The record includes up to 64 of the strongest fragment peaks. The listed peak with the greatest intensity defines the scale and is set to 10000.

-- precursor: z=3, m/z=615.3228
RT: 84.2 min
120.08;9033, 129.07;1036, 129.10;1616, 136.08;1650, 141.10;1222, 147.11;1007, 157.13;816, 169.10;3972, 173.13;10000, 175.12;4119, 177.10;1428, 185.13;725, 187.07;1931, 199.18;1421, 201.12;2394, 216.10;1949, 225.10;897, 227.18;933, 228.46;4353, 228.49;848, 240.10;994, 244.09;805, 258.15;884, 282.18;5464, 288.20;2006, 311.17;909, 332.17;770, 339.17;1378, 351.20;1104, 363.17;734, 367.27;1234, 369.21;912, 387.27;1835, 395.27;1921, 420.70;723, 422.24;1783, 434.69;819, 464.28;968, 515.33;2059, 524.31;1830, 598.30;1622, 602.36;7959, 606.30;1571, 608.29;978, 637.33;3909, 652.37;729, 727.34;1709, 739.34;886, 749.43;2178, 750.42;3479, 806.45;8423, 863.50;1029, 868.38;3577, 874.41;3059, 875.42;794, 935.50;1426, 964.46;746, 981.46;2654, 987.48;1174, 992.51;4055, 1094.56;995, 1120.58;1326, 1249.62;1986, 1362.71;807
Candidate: LGWHNMELLLSQFQK
ID confidence: confident, 99%
Next best: none in contention
PTMs: none
Chemical formula: C85H130N22O22S
Monoisotopic mass: 1842.9451 Da
Precursor mass error: +0.8 ppm
Matched intensity: 24%
Protein match: DNA polymerase theta (POLQ, O75417)
Position in protein: 769-783
Species: Homo sapiens
Measured neutral mass: 1842.947 Da
Residues whose order the peaks leave open: L1-N5, S11-Q12, F13-Q14
Fragment matches: 147.11: y1+ | 422.24: y3+ | 637.33: y5+ | 750.42: y6+ | 863.50: y7+ | 608.29: b5+ | 739.34: b6+ | 868.38: b7+ | 434.69: b7++ | 981.46: b8+ | 1094.56: b9+ | 129.10: y1-H2O+ | 258.15: y2-NH3+ | 363.17: internal SQF | 120.08: F immonium

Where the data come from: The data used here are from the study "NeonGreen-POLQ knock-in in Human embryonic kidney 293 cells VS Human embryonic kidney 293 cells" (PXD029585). The sample derives from Homo sapiens. Sample conditions: strain: HEK-293T; material: nuclear extract; extract: mNeonGreen-Trap immunoprecipitation. The peptides come from proteins digested with trypsin. Acquisition details: instrument Orbitrap Exploris 480, fragmentation HCD.